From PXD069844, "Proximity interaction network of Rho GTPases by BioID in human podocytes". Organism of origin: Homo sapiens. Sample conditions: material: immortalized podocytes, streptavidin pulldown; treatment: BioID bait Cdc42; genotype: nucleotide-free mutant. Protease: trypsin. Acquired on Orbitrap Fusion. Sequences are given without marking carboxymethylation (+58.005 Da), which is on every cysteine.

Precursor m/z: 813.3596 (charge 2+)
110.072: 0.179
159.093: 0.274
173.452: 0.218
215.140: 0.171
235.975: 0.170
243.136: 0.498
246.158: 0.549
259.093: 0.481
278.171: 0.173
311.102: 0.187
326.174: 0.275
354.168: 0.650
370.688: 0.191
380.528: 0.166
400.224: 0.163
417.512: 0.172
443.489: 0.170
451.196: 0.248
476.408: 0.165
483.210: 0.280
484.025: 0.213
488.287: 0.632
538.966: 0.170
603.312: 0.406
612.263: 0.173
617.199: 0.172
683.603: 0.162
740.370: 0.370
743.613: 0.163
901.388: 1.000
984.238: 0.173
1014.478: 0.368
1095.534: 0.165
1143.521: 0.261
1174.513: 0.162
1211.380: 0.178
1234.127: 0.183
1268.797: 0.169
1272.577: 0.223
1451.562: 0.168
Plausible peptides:
- (pyro)-QELEEICHDLEAR - near certain, 99%
Matched intensity: 64%; Bond coverage: 8 of 12; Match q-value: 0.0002; Protein: Myosin-9 (MYH9, P35579); Taxon: Homo sapiens; Order not fixed by the main ion series: Q1-L3, L10-E11, A12-R13
Identified fragments: {"246.158": "y2", "488.287": "y4", "603.312": "y5", "740.370": "y6", "370.688": "y6(2+)", "901.388": "y7", "451.196": "y7(2+)", "1014.478": "y8", "1143.521": "y9", "1272.577": "y10", "354.168": "b3", "483.210": "b4", "612.263": "b5", "326.174": "a3", "215.140": "int(EL-CO)", "243.136": "int(EL)", "259.093": "int(EE)", "110.072": "H immonium"}